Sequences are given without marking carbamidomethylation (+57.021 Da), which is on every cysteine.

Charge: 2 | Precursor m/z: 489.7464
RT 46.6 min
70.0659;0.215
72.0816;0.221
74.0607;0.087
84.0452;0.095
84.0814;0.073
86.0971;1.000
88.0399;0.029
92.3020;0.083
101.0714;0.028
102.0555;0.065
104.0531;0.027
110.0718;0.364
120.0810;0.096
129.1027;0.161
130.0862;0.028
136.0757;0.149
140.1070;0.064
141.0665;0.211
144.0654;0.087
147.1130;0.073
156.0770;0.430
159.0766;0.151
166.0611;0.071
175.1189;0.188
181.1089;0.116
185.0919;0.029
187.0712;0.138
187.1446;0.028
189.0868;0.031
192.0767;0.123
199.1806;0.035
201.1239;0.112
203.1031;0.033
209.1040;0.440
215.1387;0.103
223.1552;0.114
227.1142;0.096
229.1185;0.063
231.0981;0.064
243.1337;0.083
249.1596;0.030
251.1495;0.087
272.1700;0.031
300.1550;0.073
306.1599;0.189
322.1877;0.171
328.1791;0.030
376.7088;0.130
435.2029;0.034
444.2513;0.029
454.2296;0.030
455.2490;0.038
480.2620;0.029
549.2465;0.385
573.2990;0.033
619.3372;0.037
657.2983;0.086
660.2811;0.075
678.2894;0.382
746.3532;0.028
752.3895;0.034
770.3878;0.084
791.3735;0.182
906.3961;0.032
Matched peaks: 86.0971 = imm. L/I, 88.0399 = imm. D, 104.0531 = imm. M, 110.0718 = imm. H, 156.0770 = y1, 181.1089 = a2, 209.1040 = b2, 227.1142 = y2, 300.1550 = LAD internal, 322.1877 = b3, 454.2296 = y8^2, 657.2983 = y6, 770.3878 = y7
Best match: AHLLADMAH 95%
Precursor mass error: +3.0 ppm
Share of listed intensity explained: 37%
Backbone bonds with an ion: 5 of 8
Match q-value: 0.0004
Precursor neutral mass: 977.478 Da
Residues whose order the peaks leave open: L4-M7

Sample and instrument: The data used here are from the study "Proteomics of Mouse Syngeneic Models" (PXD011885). Sample source (organism): Mus musculus. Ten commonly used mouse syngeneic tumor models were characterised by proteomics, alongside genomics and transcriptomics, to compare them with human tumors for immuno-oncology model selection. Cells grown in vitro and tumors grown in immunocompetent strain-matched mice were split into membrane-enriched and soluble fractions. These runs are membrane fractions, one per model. Recorded for this sample: strain: EMT6; tumor type: breast cancer; extract: membrane-enriched fraction. Enzyme: trypsin. Setup: Q Exactive, HCD.